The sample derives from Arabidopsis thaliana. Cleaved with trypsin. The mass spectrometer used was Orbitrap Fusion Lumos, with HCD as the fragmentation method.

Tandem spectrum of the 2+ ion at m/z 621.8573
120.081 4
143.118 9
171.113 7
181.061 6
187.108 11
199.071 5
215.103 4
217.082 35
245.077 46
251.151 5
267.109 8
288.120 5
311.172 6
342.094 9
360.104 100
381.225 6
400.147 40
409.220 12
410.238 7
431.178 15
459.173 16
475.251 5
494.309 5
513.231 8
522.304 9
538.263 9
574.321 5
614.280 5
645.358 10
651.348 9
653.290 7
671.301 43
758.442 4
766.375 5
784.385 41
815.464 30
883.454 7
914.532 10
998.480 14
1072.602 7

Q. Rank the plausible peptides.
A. GLGTVGLAVAEGAK
Estimated confidence: 0.99

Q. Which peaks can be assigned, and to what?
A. 143.118: a(2), 171.113: b(2), 311.172: b(4)-H2O, 410.238: b(5)-H2O, 475.251: y(5), 574.321: y(6), 645.358: y(7), 758.442: y(8), 815.464: y(9), 914.532: y(10), 1072.602: y(12)

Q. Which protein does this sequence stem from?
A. Alcohol dehydrogenase class-3 (ADH2, Q96533), residues 202 to 215 (not unique: other genes encoding it, 3).

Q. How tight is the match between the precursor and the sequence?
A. A theoretical m/z of 621.8563 puts the error at +1.7 ppm.

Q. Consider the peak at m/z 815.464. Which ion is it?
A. m/z 815.464 represents y(9), namely the last 9 residues (GLAVAEGAK), charge 1+.